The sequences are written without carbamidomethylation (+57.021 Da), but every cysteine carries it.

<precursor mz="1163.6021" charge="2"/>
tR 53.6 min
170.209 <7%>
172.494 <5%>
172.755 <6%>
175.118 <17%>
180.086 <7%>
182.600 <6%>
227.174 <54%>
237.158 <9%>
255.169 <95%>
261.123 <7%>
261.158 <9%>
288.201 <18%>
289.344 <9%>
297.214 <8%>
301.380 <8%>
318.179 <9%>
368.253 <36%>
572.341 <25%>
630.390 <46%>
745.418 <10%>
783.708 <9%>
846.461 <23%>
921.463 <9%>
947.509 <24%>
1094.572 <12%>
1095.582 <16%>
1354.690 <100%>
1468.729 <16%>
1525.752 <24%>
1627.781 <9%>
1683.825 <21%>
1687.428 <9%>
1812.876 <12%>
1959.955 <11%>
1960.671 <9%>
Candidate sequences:
1. (+42.01)-IVIFGAGTGNPYFTTDTAAVLR (probable)
Modified residues: acetylation on the N-terminus; Formula: C107H164N26O32; Precursor mass error: -4.7 ppm; Explained intensity: 82%; Cleavages seen: 14 of 21; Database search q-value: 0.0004; Protein match: Uridylate kinase (pyrH, A5FMF5); Species: Flavobacterium johnsoniae; Measured neutral mass: 2325.190 Da; Order taken from the database: I1-V2, F4-G5, G7-T8, P11-Y12, T17-V20
Identified fragments: 175.118: y1, 227.174: a2, 237.158: b2-H2O, 255.169: b2, 261.123: internal-PY, 261.158: internal-IF, 288.201: y2, 318.179: internal-IFG, 368.253: b3, 572.341: b5, 630.390: y6, 745.418: y7, 846.461: y8, 947.509: y9, 1094.572: y10, 1095.582: y10 M+1, 1354.690: y12, 1468.729: y13, 1525.752: y14, 1683.825: y16

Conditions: The sample was sourced from Flavobacterium johnsoniae UW101. Sample details: strain: UW101; material: soluble fraction; extract: SDS-PAGE gel bands, trypsin digest. Proteins were digested with trypsin. The instrument used was Orbitrap Fusion Lumos.